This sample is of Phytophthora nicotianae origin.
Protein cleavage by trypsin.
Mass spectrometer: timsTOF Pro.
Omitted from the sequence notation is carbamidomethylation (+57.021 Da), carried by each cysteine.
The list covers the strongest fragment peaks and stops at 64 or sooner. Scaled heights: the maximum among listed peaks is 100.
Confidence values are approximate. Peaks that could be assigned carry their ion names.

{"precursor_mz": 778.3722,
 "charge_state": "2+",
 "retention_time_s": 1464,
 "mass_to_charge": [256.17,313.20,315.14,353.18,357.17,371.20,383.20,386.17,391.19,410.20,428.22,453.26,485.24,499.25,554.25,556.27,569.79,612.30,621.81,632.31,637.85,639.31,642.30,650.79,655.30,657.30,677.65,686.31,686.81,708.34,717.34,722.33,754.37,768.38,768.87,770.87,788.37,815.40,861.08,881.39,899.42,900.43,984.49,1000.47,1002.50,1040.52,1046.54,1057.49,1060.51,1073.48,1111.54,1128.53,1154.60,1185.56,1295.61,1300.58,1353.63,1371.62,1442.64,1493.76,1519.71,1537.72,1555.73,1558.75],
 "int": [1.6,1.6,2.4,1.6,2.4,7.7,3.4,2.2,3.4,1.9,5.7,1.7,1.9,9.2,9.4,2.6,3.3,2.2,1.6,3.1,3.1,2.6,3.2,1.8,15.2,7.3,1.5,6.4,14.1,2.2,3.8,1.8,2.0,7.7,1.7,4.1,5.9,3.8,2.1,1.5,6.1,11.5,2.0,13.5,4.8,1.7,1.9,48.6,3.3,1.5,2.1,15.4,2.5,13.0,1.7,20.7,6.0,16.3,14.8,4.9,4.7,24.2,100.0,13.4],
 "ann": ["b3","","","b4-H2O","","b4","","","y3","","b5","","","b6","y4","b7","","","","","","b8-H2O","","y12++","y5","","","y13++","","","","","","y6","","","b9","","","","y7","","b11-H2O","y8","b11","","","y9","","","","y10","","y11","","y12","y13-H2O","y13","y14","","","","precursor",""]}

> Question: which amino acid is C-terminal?
It is lysine (K).

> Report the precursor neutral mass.
Using (m/z − 1.00728) × 2, the mass is 1554.730 Da.

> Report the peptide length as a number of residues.
Number of residues: 15.

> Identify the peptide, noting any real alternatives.
LAADGAGTMLTYEDK
Probability correct: 99%

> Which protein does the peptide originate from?
Uncharacterized protein (AM587_10004340, A0A0W8CW84), residues 2893 to 2907 (other genes whose proteins hold it: 4).